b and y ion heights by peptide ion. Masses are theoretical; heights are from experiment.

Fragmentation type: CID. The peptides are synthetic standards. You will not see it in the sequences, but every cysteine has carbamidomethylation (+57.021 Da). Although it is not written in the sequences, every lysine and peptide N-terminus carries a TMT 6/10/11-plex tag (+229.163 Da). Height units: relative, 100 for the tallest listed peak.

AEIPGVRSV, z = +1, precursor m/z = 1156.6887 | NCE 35
430.250 = 33 "b2"
460.288 = 1 "y4"
517.309 = 1 "y5"
543.334 = 42 "b3"
614.362 = 20 "y6"
640.387 = 3 "b4"
697.408 = 10 "b5"
727.446 = 100 "y7"
796.477 = 16 "b6"
856.489 = 3 "y8"
952.578 = 25 "b7"
1039.610 = 11 "b8"

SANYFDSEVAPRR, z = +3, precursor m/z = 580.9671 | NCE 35
175.119 = 5 "y1"
214.640 = 4 "y3^2+"
250.159 = 3 "y4^2+"
299.693 = 17 "y5^2+"
317.202 = 2 "b1"
388.239 = 2 "b2"
407.730 = 100 "y7^2+"
428.273 = 11 "y3"
465.244 = 3 "y8^2+"
499.310 = 8 "y4"
502.282 = 15 "b3"
538.778 = 8 "y9^2+"
598.378 = 11 "y5"
620.309 = 2 "y10^2+"
665.346 = 22 "b4"
677.331 = 1 "y11^2+"
712.849 = 5 "y12^2+"
727.421 = 2 "y6"
783.891 = 22 "b12^2+"
812.414 = 6 "b5"
814.453 = 4 "y7"
927.441 = 45 "b6"
929.480 = 4 "y8"
1014.473 = 1 "b7"
1143.516 = 9 "b8"
1242.584 = 1 "b9"

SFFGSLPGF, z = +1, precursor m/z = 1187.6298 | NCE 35
464.271 = 3 "b2"
611.339 = 7 "b3"
668.361 = 8 "b4"
755.393 = 47 "b5"
868.477 = 100 "b6"
965.529 = 3 "b7"
1022.551 = 9 "b8"

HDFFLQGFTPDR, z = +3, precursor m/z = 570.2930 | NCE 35
175.119 = 1 "y1"
241.632 = 3 "b2^2+"
315.166 = 5 "b3^2+"
387.199 = 18 "y3"
388.700 = 32 "b4^2+"
410.701 = 16 "y7^2+"
445.242 = 40 "b5^2+"
467.243 = 11 "y8^2+"
482.256 = 3 "b2"
488.246 = 22 "y4"
509.271 = 100 "b6^2+"
537.782 = 46 "b7^2+"
540.777 = 5 "y9^2+"
611.316 = 13 "b8^2+"
614.311 = 1 "y10^2+"
629.324 = 10 "b3"
635.315 = 17 "y5"
661.840 = 10 "b9^2+"
692.336 = 72 "y6"
767.880 = 2 "b11^2+"
776.393 = 29 "b4"
820.395 = 25 "y7"
889.477 = 19 "b5"
933.479 = 3 "y8"
1017.536 = 1 "b6"

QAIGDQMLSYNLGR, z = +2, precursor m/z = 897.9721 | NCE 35
345.224 = 2 "y3"
358.229 = 27 "b1"
429.266 = 33 "b2"
459.267 = 5 "y4"
541.277 = 2 "y9^2+"
542.350 = 26 "b3"
599.371 = 8 "b4"
622.331 = 6 "y5"
683.843 = 2 "y12^2+"
709.363 = 18 "y6"
714.398 = 100 "b5"
822.447 = 11 "y7"
842.457 = 17 "b6"
953.487 = 10 "y8"
973.497 = 18 "b7"
1081.546 = 97 "y9"
1086.582 = 20 "b8"
1173.614 = 7 "b9"
1196.573 = 7 "y10"
1253.594 = 48 "y11"
1336.677 = 4 "b10"
1366.678 = 20 "y12"
1437.715 = 29 "y13"
1450.720 = 4 "b11"
1563.804 = 3 "b12"
1620.825 = 6 "b13"

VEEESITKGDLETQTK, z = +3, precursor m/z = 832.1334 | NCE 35
329.239 = 6 "b1"
376.276 = 11 "y1"
458.281 = 11 "b2"
477.323 = 12 "y2"
587.324 = 12 "b3"
605.382 = 6 "y3"
687.898 = 12 "b8^2+"
706.430 = 25 "y4"
716.366 = 23 "b4"
739.435 = 10 "y9^2+"
773.922 = 100 "b10^2+"
789.959 = 18 "y10^2+"
803.398 = 10 "b5"
835.472 = 2 "y5"
846.501 = 4 "y11^2+"
890.017 = 22 "y12^2+"
894.985 = 37 "b12^2+"
916.482 = 7 "b6"
945.509 = 12 "b13^2+"
948.556 = 56 "y6"
954.538 = 16 "y13^2+"
1009.538 = 16 "b14^2+"
1017.530 = 6 "b7"
1019.059 = 12 "y14^2+"
1060.062 = 3 "b15^2+"
1063.583 = 5 "y7"
1083.581 = 26 "y15^2+"
1120.605 = 16 "y8"
1374.788 = 2 "b8"
1546.836 = 3 "b10"
1578.910 = 1 "y10"

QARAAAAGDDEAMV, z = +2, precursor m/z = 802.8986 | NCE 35
320.164 = 1 "y3"
358.229 = 2 "b1"
429.266 = 1 "b2"
435.261 = 2 "b7^2+"
463.772 = 3 "b8^2+"
521.286 = 53 "b9^2+"
578.799 = 82 "b10^2+"
585.367 = 2 "b3"
588.769 = 5 "y12^2+"
643.320 = 54 "b11^2+"
656.404 = 4 "b4"
679.260 = 100 "y6"
727.441 = 5 "b5"
736.282 = 2 "y7"
744.359 = 49 "b13^2+"
869.515 = 5 "b7"
926.537 = 1 "b8"
1041.564 = 5 "b9"
1156.591 = 3 "b10"
1247.568 = 3 "y13"
1285.633 = 3 "b11"
1356.671 = 7 "b12"

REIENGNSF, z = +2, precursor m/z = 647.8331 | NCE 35
253.118 = 6 "y2"
379.224 = 23 "b4^2+"
386.271 = 10 "b1"
436.245 = 20 "b5^2+"
464.756 = 14 "b6^2+"
515.314 = 13 "b2"
521.778 = 100 "b7^2+"
538.226 = 3 "y5"
565.294 = 33 "b8^2+"
628.398 = 9 "b3"
667.268 = 1 "y6"
757.441 = 23 "b4"
780.352 = 3 "y7"
871.484 = 8 "b5"
928.505 = 8 "b6"
1042.548 = 15 "b7"
1129.580 = 2 "b8"

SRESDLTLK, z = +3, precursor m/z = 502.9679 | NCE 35
237.155 = 2 "b2^2+"
301.677 = 2 "b3^2+"
345.193 = 3 "b4^2+"
376.276 = 15 "y1"
402.706 = 100 "b5^2+"
459.248 = 3 "b6^2+"
489.360 = 14 "y2"
509.772 = 4 "b7^2+"
566.314 = 3 "b8^2+"
590.407 = 12 "y3"
689.378 = 1 "b4"
703.492 = 31 "y4"
804.405 = 2 "b5"

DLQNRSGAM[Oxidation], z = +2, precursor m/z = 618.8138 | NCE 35
345.197 = 3 "b1"
428.746 = 2 "b5^2+"
458.281 = 1 "b2"
536.291 = 4 "b8^2+"
586.340 = 100 "b3"
892.431 = 2 "y8"

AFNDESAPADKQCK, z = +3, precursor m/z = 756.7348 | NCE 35
301.207 = 4 "b1"
376.276 = 5 "y1"
448.276 = 4 "b2"
511.315 = 100 "y4^2+"
536.306 = 6 "y2"
562.319 = 4 "b3"
568.829 = 8 "y5^2+"
652.873 = 37 "y7^2+"
664.365 = 4 "y3"
677.346 = 27 "b4"
688.392 = 6 "y8^2+"
731.908 = 12 "y9^2+"
796.429 = 38 "y10^2+"
802.920 = 5 "b11^2+"
806.388 = 5 "b5"
853.943 = 4 "y11^2+"
866.949 = 6 "b12^2+"
893.420 = 4 "b6"
910.964 = 5 "y12^2+"
946.964 = 2 "b13^2+"
964.457 = 10 "b7"
984.498 = 9 "y13^2+"
1021.623 = 6 "y4"
1132.547 = 4 "b9"
1136.650 = 3 "y5"
1247.574 = 21 "b10"
1304.740 = 4 "y7"

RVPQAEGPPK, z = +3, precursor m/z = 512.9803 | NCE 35
193.639 = 4 "b1^2+"
237.168 = 8 "y2^2+"
243.174 = 3 "b2^2+"
285.694 = 35 "y3^2+"
291.700 = 5 "b3^2+"
314.205 = 6 "y4^2+"
355.729 = 18 "b4^2+"
376.276 = 57 "y1"
378.726 = 4 "y5^2+"
386.271 = 13 "b1"
391.248 = 21 "b5^2+"
414.245 = 9 "y6^2+"
455.769 = 90 "b6^2+"
473.328 = 100 "y2"
478.274 = 8 "y7^2+"
484.280 = 75 "b7^2+"
485.340 = 31 "b2"
526.801 = 5 "y8^2+"
532.806 = 25 "b8^2+"
570.381 = 31 "y3"
576.335 = 4 "y9^2+"
581.333 = 9 "b9^2+"
582.393 = 21 "b3"
627.403 = 70 "y4"
710.451 = 5 "b4"
756.445 = 8 "y5"
781.488 = 5 "b5"
827.482 = 8 "y6"
910.531 = 12 "b6"
967.552 = 13 "b7"

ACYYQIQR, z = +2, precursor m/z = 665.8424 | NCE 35
272.664 = 13 "y4^2+"
301.207 = 24 "b1"
303.178 = 4 "y2"
416.262 = 11 "y3"
461.238 = 27 "b2"
515.742 = 2 "y7^2+"
544.320 = 13 "y4"
624.301 = 58 "b3"
707.383 = 23 "y5"
787.365 = 38 "b4"
870.447 = 24 "y6"
915.423 = 100 "b5"
1028.507 = 73 "b6"
1030.477 = 59 "y7"
1156.566 = 57 "b7"

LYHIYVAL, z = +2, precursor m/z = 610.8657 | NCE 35
302.207 = 1 "y3"
343.254 = 1 "b1"
378.734 = 17 "b4^2+"
439.742 = 1 "y7^2+"
460.266 = 56 "b5^2+"
465.271 = 2 "y4"
506.318 = 1 "b2"
509.800 = 100 "b6^2+"
545.318 = 67 "b7^2+"
578.355 = 3 "y5"
643.377 = 8 "b3"
756.461 = 12 "b4"
878.477 = 2 "y7"
919.524 = 5 "b5"